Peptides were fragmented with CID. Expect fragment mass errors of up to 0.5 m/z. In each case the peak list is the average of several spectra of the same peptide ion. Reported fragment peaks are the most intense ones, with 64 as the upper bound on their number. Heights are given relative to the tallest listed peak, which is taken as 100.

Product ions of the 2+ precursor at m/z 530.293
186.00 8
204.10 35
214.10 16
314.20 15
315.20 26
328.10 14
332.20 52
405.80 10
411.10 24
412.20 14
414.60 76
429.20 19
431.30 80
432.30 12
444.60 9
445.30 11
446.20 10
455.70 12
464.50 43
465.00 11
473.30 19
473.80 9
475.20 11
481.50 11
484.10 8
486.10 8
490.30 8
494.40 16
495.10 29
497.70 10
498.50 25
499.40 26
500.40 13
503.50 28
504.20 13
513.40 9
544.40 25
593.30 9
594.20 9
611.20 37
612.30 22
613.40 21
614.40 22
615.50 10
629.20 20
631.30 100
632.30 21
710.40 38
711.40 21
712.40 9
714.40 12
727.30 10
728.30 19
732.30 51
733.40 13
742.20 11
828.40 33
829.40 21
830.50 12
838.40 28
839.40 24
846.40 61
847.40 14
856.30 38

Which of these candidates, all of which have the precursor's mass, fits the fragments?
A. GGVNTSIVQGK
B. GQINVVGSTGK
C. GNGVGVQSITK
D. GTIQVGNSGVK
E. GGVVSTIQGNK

GGVNTSIVQGK (A).

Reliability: very high
Ions assigned:
m/z 186.00: a3 or y2-H2O
m/z 204.10: y2
m/z 214.10: b3
m/z 314.20: y3-H2O
m/z 328.10: b4
m/z 332.20: y3
m/z 411.10: b5-H2O
m/z 429.20: b5
m/z 431.30: y4
m/z 432.30: y4 M+1
m/z 544.40: y5
m/z 611.20: b7-H2O
m/z 629.20: b7
m/z 631.30: y6
m/z 632.30: y6 M+1
m/z 710.40: b8-H2O
m/z 711.40: b8-H2O M+1
m/z 728.30: b8
m/z 732.30: y7
m/z 733.40: y7 M+1
m/z 838.40: b9-H2O
m/z 846.40: y8
m/z 847.40: y8 M+1
m/z 856.30: b9